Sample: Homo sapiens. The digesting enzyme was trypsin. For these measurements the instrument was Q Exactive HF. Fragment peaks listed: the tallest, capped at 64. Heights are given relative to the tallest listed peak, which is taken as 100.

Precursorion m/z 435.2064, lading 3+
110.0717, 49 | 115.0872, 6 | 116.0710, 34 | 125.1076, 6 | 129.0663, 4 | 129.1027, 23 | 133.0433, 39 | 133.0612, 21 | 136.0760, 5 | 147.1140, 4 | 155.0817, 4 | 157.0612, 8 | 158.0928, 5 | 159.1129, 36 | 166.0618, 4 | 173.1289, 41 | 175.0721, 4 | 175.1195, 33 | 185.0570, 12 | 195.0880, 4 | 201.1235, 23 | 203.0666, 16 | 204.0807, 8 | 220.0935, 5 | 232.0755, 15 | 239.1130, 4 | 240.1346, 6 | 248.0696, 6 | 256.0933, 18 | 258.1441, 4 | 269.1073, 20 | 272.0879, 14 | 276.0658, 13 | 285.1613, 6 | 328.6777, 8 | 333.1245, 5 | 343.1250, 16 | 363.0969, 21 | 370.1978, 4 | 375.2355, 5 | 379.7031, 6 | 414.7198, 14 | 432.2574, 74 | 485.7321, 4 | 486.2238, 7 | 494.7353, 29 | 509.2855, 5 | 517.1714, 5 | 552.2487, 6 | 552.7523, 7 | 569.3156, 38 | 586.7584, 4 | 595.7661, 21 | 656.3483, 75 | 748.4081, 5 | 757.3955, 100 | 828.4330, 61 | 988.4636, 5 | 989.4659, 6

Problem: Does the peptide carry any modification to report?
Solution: Yes, modified as follows: carbamidomethylation on C4.

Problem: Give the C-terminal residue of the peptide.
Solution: Arginine (R)

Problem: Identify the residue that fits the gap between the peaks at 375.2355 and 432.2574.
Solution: The step is 57.0219; glycine (G) has residue mass 57.0215 and matches it.

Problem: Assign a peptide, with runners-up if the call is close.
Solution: LSDC(+57.02)ATSHGSLR, probability 0.99

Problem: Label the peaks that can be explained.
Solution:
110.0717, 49 [H immonium] | 115.0872, 6 [unassigned] | 116.0710, 34 [unassigned] | 125.1076, 6 [unassigned] | 129.0663, 4 [unassigned] | 129.1027, 23 [unassigned] | 133.0433, 39 [C(cam) immonium] | 133.0612, 21 [unassigned] | 136.0760, 5 [unassigned] | 147.1140, 4 [unassigned] | 155.0817, 4 [unassigned] | 157.0612, 8 [unassigned] | 158.0928, 5 [y1-NH3] | 159.1129, 36 [unassigned] | 166.0618, 4 [unassigned] | 173.1289, 41 [a2] | 175.0721, 4 [SD-CO internal] | 175.1195, 33 [y1] | 185.0570, 12 [SD-H2O internal] | 195.0880, 4 [HG internal] | 201.1235, 23 [b2] | 203.0666, 16 [SD internal] | 204.0807, 8 [C(+57.02)A-CO internal] | 220.0935, 5 [unassigned] | 232.0755, 15 [C(+57.02)A internal] | 239.1130, 4 [unassigned] | 240.1346, 6 [GSL-H2O internal] | 248.0696, 6 [DC(+57.02)-CO internal] | 256.0933, 18 [unassigned] | 258.1441, 4 [GSL internal] | 269.1073, 20 [unassigned] | 272.0879, 14 [unassigned] | 276.0658, 13 [DC(+57.02) internal] | 285.1613, 6 [y5^2] | 328.6777, 8 [y6^2] | 333.1245, 5 [C(+57.02)AT internal] | 343.1250, 16 [unassigned] | 363.0969, 21 [SDC(+57.02) internal] | 370.1978, 4 [y7-H2O^2] | 375.2355, 5 [y3] | 379.7031, 6 [unassigned] | 414.7198, 14 [y8^2] | 432.2574, 74 [y4] | 485.7321, 4 [y9-H2O^2] | 486.2238, 7 [y9-NH3^2] | 494.7353, 29 [y9^2] | 509.2855, 5 [unassigned] | 517.1714, 5 [unassigned] | 552.2487, 6 [y10^2] | 552.7523, 7 [y10^2 M+1] | 569.3156, 38 [y5] | 586.7584, 4 [y11-H2O^2] | 595.7661, 21 [y11^2] | 656.3483, 75 [y6] | 748.4081, 5 [unassigned] | 757.3955, 100 [y7] | 828.4330, 61 [y8] | 988.4636, 5 [y9] | 989.4659, 6 [y9 M+1]